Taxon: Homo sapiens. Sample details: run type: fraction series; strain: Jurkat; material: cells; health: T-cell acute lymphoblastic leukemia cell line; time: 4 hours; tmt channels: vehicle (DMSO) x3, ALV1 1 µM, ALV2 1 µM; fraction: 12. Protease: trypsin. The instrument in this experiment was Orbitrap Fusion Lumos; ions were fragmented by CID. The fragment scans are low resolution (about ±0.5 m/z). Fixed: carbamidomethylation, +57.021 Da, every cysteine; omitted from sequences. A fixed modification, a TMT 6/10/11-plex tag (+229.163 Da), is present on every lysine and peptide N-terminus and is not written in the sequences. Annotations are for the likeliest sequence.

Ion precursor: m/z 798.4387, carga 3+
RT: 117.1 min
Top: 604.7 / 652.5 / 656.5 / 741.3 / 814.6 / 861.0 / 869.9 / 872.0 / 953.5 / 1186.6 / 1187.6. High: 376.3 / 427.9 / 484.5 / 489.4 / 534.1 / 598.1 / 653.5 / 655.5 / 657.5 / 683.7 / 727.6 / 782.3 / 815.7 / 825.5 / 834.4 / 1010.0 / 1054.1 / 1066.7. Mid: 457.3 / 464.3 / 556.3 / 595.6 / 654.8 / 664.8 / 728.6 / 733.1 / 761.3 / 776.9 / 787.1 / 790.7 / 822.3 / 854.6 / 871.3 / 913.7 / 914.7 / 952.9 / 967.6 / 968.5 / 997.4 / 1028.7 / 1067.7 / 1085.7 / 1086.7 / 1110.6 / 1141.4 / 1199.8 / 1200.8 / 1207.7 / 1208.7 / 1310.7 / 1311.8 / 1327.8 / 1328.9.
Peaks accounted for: {"b_12²⁺": 741.3, "y_6": 656.5, "y_8": 814.6, "b_15²⁺": 869.9, "b_7²⁺": 484.5, "b_6²⁺": 427.9, "b_14²⁺": 834.4, "y_8 isotope": 815.7, "b_8²⁺": 534.1, "y_6 isotope": 657.5, "y_7": 727.6, "b_9²⁺": 598.1, "b_11²⁺": 683.7, "b_8": 1066.7, "y_11": 1085.7, "b_8 isotope": 1067.7, "b_13²⁺": 790.7, "b_10²⁺": 654.8, "y_9": 913.7, "y_11 isotope": 1086.7, "y_12": 1199.8, "y_12 isotope": 1200.8, "b_2-H2O": 464.3, "b_7": 967.6, "y_13²⁺": 664.8, "b_6": 854.6, "y_7 isotope": 728.6, "y_13 isotope": 1328.9, "y_13": 1327.8, "b_18²⁺": 997.4, "y_9 isotope": 914.7, "y_10": 1028.7}
Matches:
1. DHTSLALVQNGDVSAPSAILR, probability 0.99
Chemical formula: C100[13C]4H174N29[15N]O34 | Calculated mass: 2392.2913 Da | Precursor mass error: +1.2 ppm | Share of listed intensity explained: 51% | Backbone bonds with an ion: 11 of 20 | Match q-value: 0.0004 | Source protein: Ankyrin repeat domain-containing protein 40 (ANKRD40, Q6AI12) | Precursor neutral mass: 2392.294 Da